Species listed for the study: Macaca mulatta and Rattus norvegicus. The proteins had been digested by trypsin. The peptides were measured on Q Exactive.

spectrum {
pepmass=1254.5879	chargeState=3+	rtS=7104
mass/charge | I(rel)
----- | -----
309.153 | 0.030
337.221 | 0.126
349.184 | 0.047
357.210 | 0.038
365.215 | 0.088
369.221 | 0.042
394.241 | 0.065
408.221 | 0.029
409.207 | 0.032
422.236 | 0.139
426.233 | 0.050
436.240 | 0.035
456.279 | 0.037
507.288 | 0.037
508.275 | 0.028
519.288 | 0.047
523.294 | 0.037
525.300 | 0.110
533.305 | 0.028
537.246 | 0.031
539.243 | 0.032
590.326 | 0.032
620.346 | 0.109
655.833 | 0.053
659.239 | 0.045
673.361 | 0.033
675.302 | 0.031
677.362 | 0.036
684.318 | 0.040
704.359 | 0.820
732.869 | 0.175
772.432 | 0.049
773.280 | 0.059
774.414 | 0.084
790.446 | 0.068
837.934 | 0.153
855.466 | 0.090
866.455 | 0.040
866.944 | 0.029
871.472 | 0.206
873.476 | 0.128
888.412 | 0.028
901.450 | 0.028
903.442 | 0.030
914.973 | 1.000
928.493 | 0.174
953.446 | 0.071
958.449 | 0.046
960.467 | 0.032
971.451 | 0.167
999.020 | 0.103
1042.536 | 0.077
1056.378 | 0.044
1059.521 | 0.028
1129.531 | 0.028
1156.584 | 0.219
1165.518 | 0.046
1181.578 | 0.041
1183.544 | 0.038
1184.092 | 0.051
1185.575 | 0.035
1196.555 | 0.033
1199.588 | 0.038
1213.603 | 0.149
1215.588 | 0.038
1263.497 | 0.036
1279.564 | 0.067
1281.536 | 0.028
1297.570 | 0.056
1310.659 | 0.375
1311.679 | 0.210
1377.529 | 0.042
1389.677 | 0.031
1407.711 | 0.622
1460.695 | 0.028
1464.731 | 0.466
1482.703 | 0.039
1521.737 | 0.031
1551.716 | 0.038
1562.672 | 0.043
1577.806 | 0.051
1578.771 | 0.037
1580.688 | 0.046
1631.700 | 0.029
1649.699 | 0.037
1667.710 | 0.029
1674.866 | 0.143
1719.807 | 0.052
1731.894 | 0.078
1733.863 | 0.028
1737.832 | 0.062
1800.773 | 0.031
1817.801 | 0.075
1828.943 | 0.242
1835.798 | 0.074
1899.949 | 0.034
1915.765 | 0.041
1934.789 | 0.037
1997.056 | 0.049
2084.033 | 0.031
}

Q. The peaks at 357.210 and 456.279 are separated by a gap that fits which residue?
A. The residue matching the gap of 99.069 is valine (V), residue mass 99.068.

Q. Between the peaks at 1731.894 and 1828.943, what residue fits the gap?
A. The match is proline (P): gap 97.049, residue mass 97.053.

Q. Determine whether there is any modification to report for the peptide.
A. Yes, it has phosphorylation on S5 and phosphorylation on T9.

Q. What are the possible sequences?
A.
1. EKVVS[+79.9663]PPAT[+79.9663]PDNPADSPAPGPLGPPGPMGPPGPPGPPR, 99%

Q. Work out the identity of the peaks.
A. 309.153 (int GPPG); 349.184 (int PPGP); 357.210 (b3); 365.215 (int PGPL); 369.221 (y3); 422.236 (int PGPLG); 436.240 (y9++); 456.279 (b4); 519.288 (int PGPLGP); 523.294 (y5); 525.300 (b5-H3PO4); 533.305 (int PAPGPL); 537.246 (int PPGPMG); 539.243 (int PADSPA); 620.346 (y6); 655.833 (y14++); 659.239 (int PPAT[+79.9663]PD); 677.362 (y7); 704.359 (y15++); 732.869 (y16++); 774.414 (y8); 790.446 (b8-H3PO4); 837.934 (y18++); 866.455 (y19++); 871.472 (y9); 888.412 (b8); 914.973 (y20++); 928.493 (y10); 971.451 (b9-H3PO4); 999.020 (y22++); 1042.536 (y23++); 1059.521 (y11); 1156.584 (y12); 1183.544 (b11-H3PO4); 1184.092 (y26++); 1213.603 (y13); 1263.497 (b11-H2O); 1297.570 (b12-H3PO4); 1310.659 (y14); 1377.529 (b12-H2O); 1407.711 (y15); 1464.731 (y16); 1562.672 (b32-H2O++); 1577.806 (y17); 1580.688 (b15-H3PO4); 1667.710 (b16-H3PO4); 1674.866 (y18); 1731.894 (y19); 1828.943 (y20); 1835.798 (b18-H3PO4); 1915.765 (b18-H2O)

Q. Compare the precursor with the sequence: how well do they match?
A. theoretical_mz=1254.5860; error=+1.5 ppm.

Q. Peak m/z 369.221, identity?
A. The peak at m/z 369.221 is the ion y3, which here means the last 3 residues (PPR), charge 1+.

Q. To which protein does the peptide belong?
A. SH3-containing GRB2-like protein 3-interacting protein 1 (EGK_00855, G7MHI3, Macaca mulatta), residues 337 to 374; it is shared, with other genes numbering 1.